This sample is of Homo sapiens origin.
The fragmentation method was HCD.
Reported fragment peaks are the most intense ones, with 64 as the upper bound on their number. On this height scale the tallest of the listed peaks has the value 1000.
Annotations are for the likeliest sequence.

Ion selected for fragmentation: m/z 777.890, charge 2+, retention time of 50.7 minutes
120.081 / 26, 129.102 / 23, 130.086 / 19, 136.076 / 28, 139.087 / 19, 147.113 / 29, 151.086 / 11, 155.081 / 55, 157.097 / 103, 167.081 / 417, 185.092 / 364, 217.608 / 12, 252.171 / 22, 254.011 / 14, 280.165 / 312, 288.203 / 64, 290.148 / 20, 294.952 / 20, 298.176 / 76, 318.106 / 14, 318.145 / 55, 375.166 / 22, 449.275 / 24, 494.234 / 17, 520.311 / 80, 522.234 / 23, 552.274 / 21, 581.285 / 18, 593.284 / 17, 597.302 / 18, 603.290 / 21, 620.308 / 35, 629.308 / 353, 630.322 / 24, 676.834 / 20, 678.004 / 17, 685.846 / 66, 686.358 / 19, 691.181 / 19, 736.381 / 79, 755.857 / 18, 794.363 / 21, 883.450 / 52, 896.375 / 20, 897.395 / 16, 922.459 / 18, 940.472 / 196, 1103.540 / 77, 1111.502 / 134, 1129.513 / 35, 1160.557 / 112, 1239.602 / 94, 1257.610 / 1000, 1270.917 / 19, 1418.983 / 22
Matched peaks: 147.113 is y1 +K, 449.275 is y4 +SSK, 520.311 is y5 +A, 736.381 is y7 +SE, 883.450 is y8 +F, 940.472 is y9 +G, 1103.540 is y10 +Y, 552.274 is y10 2+, 1160.557 is y11 +G, 1257.610 is y12 +P, 629.308 is y12 2+, 685.846 is y13 2+ +I, 185.092 is b2 +PS, 298.176 is b3 +I, 129.102 is y1-H2O, 130.086 is y1-NH3, 922.459 is y9-H2O, 1239.602 is y12-H2O, 620.308 is y12-H2O 2+, 167.081 is b2-H2O, 280.165 is b3-H2O, 597.302 is b6-H2O, 157.097 is a2, 155.081 is int. PG, 318.145 is int. PGY, 375.166 is int. PGYG, 522.234 is int. PGYGF, 120.081 is imm. F, 136.076 is imm. Y
Possible peptides: {"PSIPGYGFSEASSKK": 0.99}
Modifications: none
Calculated monoisotopic mass: 1553.7726 Da
Bonds covered: 10 of 14
Protein: Epoxide hydrolase 1 (EPHX1, P07099)
Residues: 183-197
Protein's organism: Homo sapiens